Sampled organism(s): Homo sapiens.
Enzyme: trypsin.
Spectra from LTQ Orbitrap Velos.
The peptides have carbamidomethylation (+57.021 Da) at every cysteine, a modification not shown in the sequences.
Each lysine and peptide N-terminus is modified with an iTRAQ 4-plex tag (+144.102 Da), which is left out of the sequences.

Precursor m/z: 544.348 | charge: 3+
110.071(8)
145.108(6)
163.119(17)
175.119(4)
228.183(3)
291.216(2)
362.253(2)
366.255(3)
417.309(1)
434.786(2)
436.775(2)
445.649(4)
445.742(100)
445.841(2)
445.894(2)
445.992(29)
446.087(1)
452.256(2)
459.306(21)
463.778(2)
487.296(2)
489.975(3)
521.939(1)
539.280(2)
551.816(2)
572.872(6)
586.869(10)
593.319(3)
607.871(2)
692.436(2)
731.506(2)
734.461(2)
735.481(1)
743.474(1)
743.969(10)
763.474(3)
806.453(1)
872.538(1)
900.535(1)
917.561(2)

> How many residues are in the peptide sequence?
Length: 9 residues.

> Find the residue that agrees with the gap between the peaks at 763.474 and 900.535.
The spacing of 137.061 matches histidine (H), whose residue mass is 137.059.

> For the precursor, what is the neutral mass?
1630.022 Da, i.e. (m/z − 1.00728) × 3.

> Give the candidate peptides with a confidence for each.
KFQAHKPAK
Probability correct: 99%

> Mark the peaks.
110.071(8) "imm. H"
145.108(6) "cleaved tag"
163.119(17) "unknown"
175.119(4) "unknown"
228.183(3) "unknown"
291.216(2) "y1"
362.253(2) "y2"
366.255(3) "y4(2+)"
417.309(1) "b1"
434.786(2) "y5(2+)"
436.775(2) "unknown"
445.649(4) "unknown"
445.742(100) "unknown"
445.841(2) "unknown"
445.894(2) "unknown"
445.992(29) "unknown"
446.087(1) "unknown"
452.256(2) "unknown"
459.306(21) "y3"
463.778(2) "unknown"
487.296(2) "unknown"
489.975(3) "unknown"
521.939(1) "unknown"
539.280(2) "unknown"
551.816(2) "unknown"
572.872(6) "unknown"
586.869(10) "b6(2+)"
593.319(3) "unknown"
607.871(2) "y8(2+)"
692.436(2) "b3"
731.506(2) "y4"
734.461(2) "unknown"
735.481(1) "a4"
743.474(1) "unknown"
743.969(10) "unknown"
763.474(3) "b4"
806.453(1) "unknown"
872.538(1) "a5"
900.535(1) "b5"
917.561(2) "unknown"

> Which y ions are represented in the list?
y1, y2, y3, y4, y5 and y8.

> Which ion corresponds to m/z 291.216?
m/z: 291.216 | Ion: y1 | Description: the last residue (K), charge 1+

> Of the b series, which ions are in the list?
b1, b3, b4, b5 and b6.

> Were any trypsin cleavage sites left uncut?
1, on the C-terminal side of K1.